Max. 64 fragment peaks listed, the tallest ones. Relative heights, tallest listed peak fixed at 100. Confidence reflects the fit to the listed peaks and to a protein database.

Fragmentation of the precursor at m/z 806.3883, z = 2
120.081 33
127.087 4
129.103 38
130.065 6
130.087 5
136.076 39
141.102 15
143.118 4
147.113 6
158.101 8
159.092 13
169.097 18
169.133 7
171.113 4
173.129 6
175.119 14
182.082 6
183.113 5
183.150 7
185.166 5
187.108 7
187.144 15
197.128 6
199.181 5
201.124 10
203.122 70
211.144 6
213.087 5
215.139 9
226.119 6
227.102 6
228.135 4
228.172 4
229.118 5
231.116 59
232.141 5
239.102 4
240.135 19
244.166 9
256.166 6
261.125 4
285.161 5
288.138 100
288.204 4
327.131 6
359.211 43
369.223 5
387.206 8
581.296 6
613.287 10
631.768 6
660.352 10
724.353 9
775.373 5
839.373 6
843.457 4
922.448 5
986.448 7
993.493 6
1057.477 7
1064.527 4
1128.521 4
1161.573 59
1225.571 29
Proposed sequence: MVGVPAAFDMM[Oxidation]LTGR
Match confidence: low
Not ruled out: MVGVPAAFDM[Oxidation]MLTGR, low
Protein match: Trifunctional enzyme subunit alpha, mitochondrial (Hadha, Q8BMS1)
Location: 191-205
Organism: Mus musculus
Neutral mass: 1610.762 Da
What each peak is, assuming the first:
120.081 33 imm F
127.087 4 ?
129.103 38 ?
130.065 6 ?
130.087 5 ?
136.076 39 ?
141.102 15 int(PA-CO)
143.118 4 ?
147.113 6 ?
158.101 8 ?
159.092 13 ?
169.097 18 int(PA)
169.133 7 int(VP-CO)
171.113 4 ?
173.129 6 ?
175.119 14 y1
182.082 6 ?
183.113 5 ?
183.150 7 ?
185.166 5 ?
187.108 7 ?
187.144 15 int(LT-CO)
197.128 6 int(VP)
199.181 5 ?
201.124 10 ?
203.122 70 a2
211.144 6 ?
213.087 5 ?
215.139 9 int(LT)
226.119 6 ?
227.102 6 ?
228.135 4 ?
228.172 4 ?
229.118 5 ?
231.116 59 b2
232.141 5 y2
239.102 4 ?
240.135 19 int(PAA)
244.166 9 ?
256.166 6 int(VGV)
261.125 4 int(M[Oxidation]L)
285.161 5 ?
288.138 100 b3
288.204 4 ?
327.131 6 ?
359.211 43 a4
369.223 5 ?
387.206 8 b4
581.296 6 ?
613.287 10 y11++
631.768 6 ?
660.352 10 y6-CH4SO
724.353 9 y6
775.373 5 y7-CH4SO
839.373 6 y7
843.457 4 ?
922.448 5 y8-CH4SO
986.448 7 y8
993.493 6 ?
1057.477 7 y9
1064.527 4 y10-CH4SO
1128.521 4 y10
1161.573 59 y11-CH4SO
1225.571 29 y11

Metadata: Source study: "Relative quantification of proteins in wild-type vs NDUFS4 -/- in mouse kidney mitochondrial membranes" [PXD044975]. The analysed material came from Mus musculus. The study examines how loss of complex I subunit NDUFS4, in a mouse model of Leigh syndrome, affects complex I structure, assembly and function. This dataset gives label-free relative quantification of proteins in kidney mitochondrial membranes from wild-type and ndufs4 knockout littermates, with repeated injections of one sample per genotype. The sample: material: kidney mitochondrial membranes; genotype: wild type; health: healthy; time: age 4-5 weeks. Protein digestion was performed with trypsin. The fragmentation method was HCD, and the measurements were made on Q Exactive HF.